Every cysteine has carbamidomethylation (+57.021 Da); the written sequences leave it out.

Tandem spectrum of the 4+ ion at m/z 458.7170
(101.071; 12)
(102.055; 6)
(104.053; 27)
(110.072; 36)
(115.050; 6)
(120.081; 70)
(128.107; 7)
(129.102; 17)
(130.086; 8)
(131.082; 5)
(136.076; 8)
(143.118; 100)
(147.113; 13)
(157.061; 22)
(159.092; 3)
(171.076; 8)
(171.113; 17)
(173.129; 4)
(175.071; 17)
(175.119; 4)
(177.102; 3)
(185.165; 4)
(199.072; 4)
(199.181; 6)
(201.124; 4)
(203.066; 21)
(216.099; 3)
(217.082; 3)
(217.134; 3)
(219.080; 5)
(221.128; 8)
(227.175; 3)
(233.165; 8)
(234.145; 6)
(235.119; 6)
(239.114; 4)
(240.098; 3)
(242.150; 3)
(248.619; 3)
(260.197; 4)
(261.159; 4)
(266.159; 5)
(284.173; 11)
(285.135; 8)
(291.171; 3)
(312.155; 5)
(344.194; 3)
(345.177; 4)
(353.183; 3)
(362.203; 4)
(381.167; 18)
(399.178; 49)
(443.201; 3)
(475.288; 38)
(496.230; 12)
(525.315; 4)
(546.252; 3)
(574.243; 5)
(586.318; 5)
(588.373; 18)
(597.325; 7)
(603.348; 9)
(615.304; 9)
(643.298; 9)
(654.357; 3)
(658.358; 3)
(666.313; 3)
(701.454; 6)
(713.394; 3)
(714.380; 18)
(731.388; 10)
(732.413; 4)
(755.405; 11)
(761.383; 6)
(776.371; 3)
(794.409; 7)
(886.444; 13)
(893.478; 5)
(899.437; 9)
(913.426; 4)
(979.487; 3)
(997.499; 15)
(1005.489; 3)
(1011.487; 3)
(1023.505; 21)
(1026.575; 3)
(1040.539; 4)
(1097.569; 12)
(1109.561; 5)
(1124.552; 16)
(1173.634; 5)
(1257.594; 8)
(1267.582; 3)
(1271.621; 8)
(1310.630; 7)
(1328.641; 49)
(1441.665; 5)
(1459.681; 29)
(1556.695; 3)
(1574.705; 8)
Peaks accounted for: {"y(1)": 147.113, "y(2)": 284.173, "y(4)": 525.315, "y(5)": 654.357, "y(6)": 755.405, "y(7)": 886.444, "y(8)": 1023.505, "y(9)": 1124.552, "y(10)": 1271.621, "y(11)": 1328.641, "y(12)": 1459.681, "y(13)": 1574.705, "b(2)": 171.113, "y(1)-H2O": 129.102, "y(1)-NH3": 130.086, "y(2)-H2O": 266.159, "y(8)-H2O": 1005.489, "y(11)-H2O": 1310.630, "y(12)-H2O": 1441.665, "y(13)-H2O": 1556.695, "a(2)": 143.118, "int. IS-CO": 173.129, "int. SD-CO": 175.071, "int. IS": 201.124, "int. SD": 203.066, "int. TH": 239.114, "int. IQ": 242.150, "int. GFTH": 443.201, "immonium Q": 101.071, "immonium E": 102.055, "immonium M": 104.053, "immonium H": 110.072, "immonium F": 120.081}
Candidates:
#1 GISDMGFTHMTEIQHK [very high]
Modifications: none
Elemental formula: C78H122N22O25S2
Mass error: -0.2 ppm
Intensity explained: 53%
Protein: ATP-dependent RNA helicase (DDX18, A0A8V0ZNU6)
Protein positions: 161-176
Measured neutral mass: 1830.839 Da
Order not shown by the fragments: G1-I2, I13-Q14

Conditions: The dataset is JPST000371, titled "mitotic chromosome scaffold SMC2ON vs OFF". Sampled organism(s): Gallus gallus. Conditions of this sample: material: mitotic chromosome scaffold; silac mix: SMC2 on versus SMC2 off. The enzyme used for digestion was trypsin. Data acquired on LTQ Orbitrap Velos.